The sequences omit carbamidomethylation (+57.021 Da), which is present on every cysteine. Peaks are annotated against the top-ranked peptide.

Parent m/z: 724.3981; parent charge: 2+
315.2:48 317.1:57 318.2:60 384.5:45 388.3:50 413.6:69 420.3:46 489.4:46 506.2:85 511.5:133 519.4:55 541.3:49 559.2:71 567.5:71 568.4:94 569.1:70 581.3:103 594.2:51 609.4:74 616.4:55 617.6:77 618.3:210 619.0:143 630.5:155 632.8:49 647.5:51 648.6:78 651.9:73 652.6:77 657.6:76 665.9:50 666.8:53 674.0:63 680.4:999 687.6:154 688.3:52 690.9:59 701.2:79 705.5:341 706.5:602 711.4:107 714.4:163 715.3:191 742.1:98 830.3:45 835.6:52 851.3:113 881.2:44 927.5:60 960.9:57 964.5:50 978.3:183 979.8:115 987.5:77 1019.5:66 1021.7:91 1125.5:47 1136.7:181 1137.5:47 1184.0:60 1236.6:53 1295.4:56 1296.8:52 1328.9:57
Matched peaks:
- y6, 706.5
- y7, 835.6
- y8, 964.5
- y9, 1021.7
- y9(2+), 511.5
- y10, 1136.7
- y11(2+), 618.3
- b9, 978.3
- a7, 714.4
- precursor-H2O(2+), 715.3
Possible sequences:
1) VLVDGEEHVGFLK(+6), probability 99%
Modified residues: a heavy SILAC label on K13
Bond coverage: 7 of 12
Protein's organism: Mus musculus
Observed mass: 1446.782 Da

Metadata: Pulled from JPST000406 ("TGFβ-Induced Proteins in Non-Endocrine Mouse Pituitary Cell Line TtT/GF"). The material is from Mus musculus. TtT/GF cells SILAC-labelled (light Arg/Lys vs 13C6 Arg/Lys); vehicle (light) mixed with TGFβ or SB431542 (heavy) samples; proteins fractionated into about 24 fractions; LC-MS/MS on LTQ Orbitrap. Conditions of this sample: strain: TtT/GF; material: cultured cells; silac mix: vehicle (light) and TGFβ (heavy); fraction: fraction 5. Protein digestion was performed with trypsin. Data were collected on LTQ Orbitrap. Fragment m/z values are accurate only to about 0.5.